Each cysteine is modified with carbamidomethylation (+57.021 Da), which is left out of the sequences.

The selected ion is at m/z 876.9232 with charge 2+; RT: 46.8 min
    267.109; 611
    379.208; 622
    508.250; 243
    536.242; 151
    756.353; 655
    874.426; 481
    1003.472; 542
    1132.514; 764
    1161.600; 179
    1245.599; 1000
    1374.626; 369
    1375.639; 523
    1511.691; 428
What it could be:
  IQHELEEAEERADIA - tentative
  LQHELEEAEERADIA - tentative
Peak annotations, assuming the first:
267.11 → int HE
379.21 → b3
508.25 → b4
756.35 → y13++
874.43 → y8
1003.47 → y9
1132.51 → y10
1245.60 → y11
1374.63 → y12
1375.64 → y12 13C
1511.69 → y13

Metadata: Species sampled: Mus musculus. The sample: material: soleus muscle fiber sarcoplasm, laser-microdissected; extract: tryptic digest. Proteins were proteolysed with trypsin. Which instrument? Q Exactive.